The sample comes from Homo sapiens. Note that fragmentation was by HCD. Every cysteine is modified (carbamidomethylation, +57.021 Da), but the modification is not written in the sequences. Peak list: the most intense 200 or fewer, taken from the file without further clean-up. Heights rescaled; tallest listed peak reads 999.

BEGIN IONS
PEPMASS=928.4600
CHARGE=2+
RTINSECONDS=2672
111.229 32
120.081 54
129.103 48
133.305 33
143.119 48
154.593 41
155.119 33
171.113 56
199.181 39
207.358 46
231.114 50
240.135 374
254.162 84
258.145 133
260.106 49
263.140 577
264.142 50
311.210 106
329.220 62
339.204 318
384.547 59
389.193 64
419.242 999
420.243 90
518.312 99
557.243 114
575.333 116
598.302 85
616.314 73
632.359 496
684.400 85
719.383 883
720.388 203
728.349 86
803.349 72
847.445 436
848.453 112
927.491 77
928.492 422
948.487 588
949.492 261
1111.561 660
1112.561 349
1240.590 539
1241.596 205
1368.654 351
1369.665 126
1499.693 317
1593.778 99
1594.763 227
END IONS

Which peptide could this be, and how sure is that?
1) VASVMQEYTQSGGVRPF | very strong, 99%

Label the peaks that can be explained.
419.242 [y(3)]; 719.383 [y(7)]; 1111.561 [y(10)]; 948.487 [y(9)]; 263.140 [y(2)]; 1240.590 [y(11)]; 632.359 [y(6)]; 847.445 [y(8)]; 240.135 [b(3)-H2O]; 1368.654 [y(12)]; 1112.561 [y(10) 13C]; 339.204 [b(4)-H2O]; 1499.693 [y(13)]; 949.492 [y(9) 13C]; 1241.596 [y(11) 13C]; 720.388 [y(7) 13C]; 258.145 [b(3)]; 1369.665 [y(12) 13C]; 575.333 [y(5)]; 848.453 [y(8) 13C]; 1593.778 [b(15)]; 518.312 [y(4)]; 420.243 [y(3) 13C]; 598.302 [b(6)-H2O]; 254.162 [int RP]; 616.314 [b(6)]; 171.113 [b(2)]; 120.081 [imm F]; 264.142 [y(2) 13C]; 260.106 [int MQ]; 143.119 [a(2)]